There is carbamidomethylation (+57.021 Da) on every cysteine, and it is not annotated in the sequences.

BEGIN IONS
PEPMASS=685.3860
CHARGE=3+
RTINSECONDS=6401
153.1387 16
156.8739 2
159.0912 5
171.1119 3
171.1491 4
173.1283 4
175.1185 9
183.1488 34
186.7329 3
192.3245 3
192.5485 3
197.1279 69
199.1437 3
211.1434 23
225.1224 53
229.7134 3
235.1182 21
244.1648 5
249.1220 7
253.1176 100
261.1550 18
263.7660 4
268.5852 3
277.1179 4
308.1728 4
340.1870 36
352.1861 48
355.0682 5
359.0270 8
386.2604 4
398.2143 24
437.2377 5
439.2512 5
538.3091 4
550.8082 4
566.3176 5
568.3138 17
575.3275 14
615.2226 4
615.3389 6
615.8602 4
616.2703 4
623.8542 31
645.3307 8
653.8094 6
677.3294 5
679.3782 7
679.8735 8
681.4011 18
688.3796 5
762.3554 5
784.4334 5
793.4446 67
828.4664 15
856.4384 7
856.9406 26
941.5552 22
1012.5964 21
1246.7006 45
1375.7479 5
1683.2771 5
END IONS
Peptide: (+42.01)-IDVVPIEPHALFLGIHGGK
Match confidence: very strong
Other contenders: n/a
Modified residues: acetylation on the N-terminus
Backbone bonds with an ion: 12 of 18
Precursor neutral mass: 2053.136 Da
Assignments:
| m/z | ion |
|---|---|
| 171.1119 | int LG |
| 171.1491 | int VV-CO |
| 183.1488 | int PI-CO |
| 197.1279 | int VP |
| 199.1437 | int VV |
| 211.1434 | int PI |
| 235.1182 | int PH |
| 253.1176 | b2-H2O |
| 261.1550 | y3 |
| 308.1728 | int GIH |
| 340.1870 | int PIE |
| 352.1861 | b3-H2O |
| 398.2143 | y4 |
| 437.2377 | int PIEP |
| 439.2512 | int VPIE |
| 566.3176 | b5 |
| 568.3138 | y6 |
| 575.3275 | y11++ |
| 615.3389 | y12-NH3++ |
| 623.8542 | y12++ |
| 645.3307 | int PIEPHA |
| 679.3782 | parent-H2O+++ |
| 681.4011 | y7 |
| 688.3796 | y13++ |
| 784.4334 | y15-H2O++ |
| 793.4446 | y15++ |
| 828.4664 | y8 |
| 941.5552 | y9 |
| 1012.5964 | y10 |
| 1246.7006 | y12 |
| 1375.7479 | y13 |

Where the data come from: Species: Homo sapiens. Recorded for this sample: material: monocyte culture supernatant (secretome); method: SDS-PAGE in-gel digest, nanoLC-MS/MS Q Exactive HCD, label-free. Enzymatic digestion was performed using trypsin. Ion dissociation was performed by HCD.